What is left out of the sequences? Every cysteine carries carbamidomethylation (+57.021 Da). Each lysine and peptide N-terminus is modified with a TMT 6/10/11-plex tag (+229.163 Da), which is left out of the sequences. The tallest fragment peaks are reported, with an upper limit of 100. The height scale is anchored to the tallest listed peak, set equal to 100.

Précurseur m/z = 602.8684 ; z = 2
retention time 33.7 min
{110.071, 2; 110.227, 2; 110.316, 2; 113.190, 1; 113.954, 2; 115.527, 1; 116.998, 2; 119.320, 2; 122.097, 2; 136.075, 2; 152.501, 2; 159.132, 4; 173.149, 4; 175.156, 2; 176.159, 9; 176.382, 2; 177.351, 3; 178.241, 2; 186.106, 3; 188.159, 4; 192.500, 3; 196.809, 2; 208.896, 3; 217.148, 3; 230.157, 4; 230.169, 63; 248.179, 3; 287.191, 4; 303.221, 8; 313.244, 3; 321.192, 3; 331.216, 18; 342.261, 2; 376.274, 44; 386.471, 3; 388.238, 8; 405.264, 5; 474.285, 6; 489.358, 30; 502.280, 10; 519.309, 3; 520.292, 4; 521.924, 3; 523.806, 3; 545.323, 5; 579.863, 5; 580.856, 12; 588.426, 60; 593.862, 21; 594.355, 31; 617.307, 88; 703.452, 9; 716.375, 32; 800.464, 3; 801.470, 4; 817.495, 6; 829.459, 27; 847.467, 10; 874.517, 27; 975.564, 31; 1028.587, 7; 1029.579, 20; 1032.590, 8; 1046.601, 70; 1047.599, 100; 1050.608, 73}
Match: TGNDVLK [0.99]
Molecular formula: C47[13C]8H95N11[15N]2O16 | Monoisotopic mass: 1203.7229 Da | Matched intensity: 53% | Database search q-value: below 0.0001 | Organism: Felis catus | Neutral mass: 1203.722 Da
What each peak is: 230.169 intact tag; 303.221 a1; 331.216 b1; 376.274 y1; 388.238 b2; 474.285 a3; 489.358 y2; 502.280 b3; 588.426 y3; 593.862 precursor-H2O++; 594.355 precursor-NH3++; 617.307 b4; 703.452 y4; 716.375 b5; 800.464 y5-NH3; 801.470 a6; 817.495 y5; 829.459 b6; 874.517 y6

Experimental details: Sampled organism(s): Felis catus. Conditions of this sample: material: kidney cortex. Cleavage enzyme: trypsin. Tandem mass spectra were obtained on Orbitrap Fusion Lumos.